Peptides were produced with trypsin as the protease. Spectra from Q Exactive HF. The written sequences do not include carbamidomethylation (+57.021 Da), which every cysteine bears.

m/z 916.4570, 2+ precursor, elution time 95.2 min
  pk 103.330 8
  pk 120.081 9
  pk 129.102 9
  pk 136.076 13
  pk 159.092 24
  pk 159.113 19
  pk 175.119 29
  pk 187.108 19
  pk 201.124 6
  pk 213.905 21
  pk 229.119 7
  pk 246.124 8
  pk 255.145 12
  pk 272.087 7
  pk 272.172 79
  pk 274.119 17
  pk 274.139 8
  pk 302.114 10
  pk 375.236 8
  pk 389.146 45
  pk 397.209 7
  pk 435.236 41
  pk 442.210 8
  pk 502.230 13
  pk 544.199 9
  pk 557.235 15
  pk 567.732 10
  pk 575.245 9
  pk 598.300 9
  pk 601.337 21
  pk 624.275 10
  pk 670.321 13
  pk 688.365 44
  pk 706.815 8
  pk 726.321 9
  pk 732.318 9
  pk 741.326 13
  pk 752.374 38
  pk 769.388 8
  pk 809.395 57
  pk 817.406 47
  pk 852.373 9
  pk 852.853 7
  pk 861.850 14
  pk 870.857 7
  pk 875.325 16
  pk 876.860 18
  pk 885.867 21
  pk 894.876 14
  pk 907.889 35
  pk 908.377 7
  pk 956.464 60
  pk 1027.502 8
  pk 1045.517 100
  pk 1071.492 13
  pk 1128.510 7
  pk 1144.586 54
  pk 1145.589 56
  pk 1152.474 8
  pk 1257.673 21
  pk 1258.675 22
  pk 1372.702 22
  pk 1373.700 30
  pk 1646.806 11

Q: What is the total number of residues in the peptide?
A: Peptide length = 16 residues.

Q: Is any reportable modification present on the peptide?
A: None.

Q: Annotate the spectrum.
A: 175.119 = y1; 375.236 = y3; 601.337 = y5; 688.365 = y6; 817.406 = y7; 1045.517 = y9; 1144.586 = y10; 1257.673 = y11; 1372.702 = y12; 187.108 = b2; 274.139 = b3; 575.245 = b5; 1027.502 = y9-H2O; 442.210 = b4-H2O; 557.235 = b5-H2O; 670.321 = b6-H2O; 769.388 = b7-H2O; 159.113 = a2; 389.146 = int. SWD; 502.230 = int. SWDL; 159.092 = W immonium; 1145.589 = y10 isotope; 1258.675 = y11 isotope; 1373.700 = y12 isotope

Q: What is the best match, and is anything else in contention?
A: SVSWDLVEVESPELSR
Certainty: firm, 99%

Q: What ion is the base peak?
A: m/z 1045.517 is assigned as y9, that is, the last 9 residues (EVESPELSR), charge 1+.

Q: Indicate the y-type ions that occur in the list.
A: y1, y3, y5, y6, y7, y9, y10, y11 and y12.

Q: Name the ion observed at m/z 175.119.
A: What appears at m/z 175.119 is y1, namely the last residue (R), charge 1+.